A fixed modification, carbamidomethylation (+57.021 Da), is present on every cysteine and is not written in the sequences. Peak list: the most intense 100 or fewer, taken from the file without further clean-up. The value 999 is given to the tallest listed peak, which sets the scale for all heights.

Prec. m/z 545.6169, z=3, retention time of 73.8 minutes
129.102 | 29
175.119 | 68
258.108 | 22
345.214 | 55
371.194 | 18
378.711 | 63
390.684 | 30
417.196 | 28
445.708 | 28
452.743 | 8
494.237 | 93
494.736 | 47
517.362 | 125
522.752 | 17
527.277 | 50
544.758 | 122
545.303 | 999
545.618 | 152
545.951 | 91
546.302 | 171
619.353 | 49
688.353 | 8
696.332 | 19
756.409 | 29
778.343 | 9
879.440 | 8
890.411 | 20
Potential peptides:
1. ERDEIHVHYLPAR: fairly confident
PTMs: none
Calculated mass: 1633.8325 Da
Intensity explained: 21%
Bond coverage: 4 of 12
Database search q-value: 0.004
Taxon: Pseudomonas putida
Residues whose order the peaks leave open: E1-H6, Y9-A12
Peaks accounted for: 545.618 parent+++; 545.951 parent+++ isotope; 175.119 y1; 378.711 y6++; 619.353 y5; 390.684 b6++; 756.409 y6; 879.440 b7

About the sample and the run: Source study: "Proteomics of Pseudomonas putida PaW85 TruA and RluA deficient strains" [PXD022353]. The sample under study is from Pseudomonas putida KT2440. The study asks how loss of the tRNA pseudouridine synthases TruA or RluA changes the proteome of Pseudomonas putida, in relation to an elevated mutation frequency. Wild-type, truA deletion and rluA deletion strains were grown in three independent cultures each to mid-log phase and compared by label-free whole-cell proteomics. Proteolysis was carried out with trypsin. Analysis was carried out on LTQ Orbitrap XL.